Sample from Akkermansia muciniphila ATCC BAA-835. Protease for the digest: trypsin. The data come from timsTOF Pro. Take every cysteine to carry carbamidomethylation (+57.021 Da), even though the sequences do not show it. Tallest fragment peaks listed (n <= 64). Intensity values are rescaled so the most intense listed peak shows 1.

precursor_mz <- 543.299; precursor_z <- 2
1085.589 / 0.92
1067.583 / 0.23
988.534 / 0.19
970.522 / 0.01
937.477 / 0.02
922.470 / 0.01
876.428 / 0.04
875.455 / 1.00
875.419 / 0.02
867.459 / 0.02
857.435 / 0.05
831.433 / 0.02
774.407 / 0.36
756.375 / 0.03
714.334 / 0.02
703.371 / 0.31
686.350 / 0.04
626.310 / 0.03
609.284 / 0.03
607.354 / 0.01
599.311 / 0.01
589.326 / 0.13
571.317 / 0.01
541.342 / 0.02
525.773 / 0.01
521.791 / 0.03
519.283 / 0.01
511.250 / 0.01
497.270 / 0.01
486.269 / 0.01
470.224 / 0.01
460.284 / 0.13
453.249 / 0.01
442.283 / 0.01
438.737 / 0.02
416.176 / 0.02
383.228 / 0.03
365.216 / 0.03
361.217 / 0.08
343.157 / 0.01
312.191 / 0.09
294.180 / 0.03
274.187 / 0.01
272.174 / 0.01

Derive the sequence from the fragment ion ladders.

Neutral mass 1084.583 Da (precursor m/z 543.299, 2+).

From the C-terminus, the y series, with water plus one proton (19.018) as its origin:
y2 274.187: +255.169 = perhaps R + V (order unknown)
y3 361.217: +87.030 = S
y4 460.284: +99.067 = V
y5 589.326: +129.042 = E
y6 703.371: +114.045 = N
y7 774.407: +71.036 = A
y8 875.455: +101.048 = T
y9 988.534: +113.079 = L/I
Difference between MH+ and the last y ion: 97.06 = P

The b ladder begins at 1.007 (a proton) and is read from the N-terminus:
b 312.191: +311.184 = an unread stretch
b 383.228: +71.037 = A
b 497.270: +114.042 = N
b 626.310: +129.040 = E

Result: PLTANEVS[255.169], incomplete where a mass is shown. Any L could be I.

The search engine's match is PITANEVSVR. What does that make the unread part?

- VR: calculated 255.170, observed 255.169
Calculated mass 1084.588 Da; observed 1084.583 Da.

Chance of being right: 99%
Fragment matches: {"274.187": "y2", "361.217": "y3", "460.284": "y4", "589.326": "y5", "703.371": "y6", "774.407": "y7", "875.455": "y8", "988.534": "y9", "312.191": "b3", "383.228": "b4", "497.270": "b5", "626.310": "b6", "571.317": "y5-H2O", "686.350": "y6-NH3", "857.435": "y8-H2O", "970.522": "y9-H2O", "294.180": "b3-H2O", "365.216": "b4-H2O", "609.284": "b6-NH3", "1085.589": "parent", "343.157": "int NEV", "416.176": "int TANE"}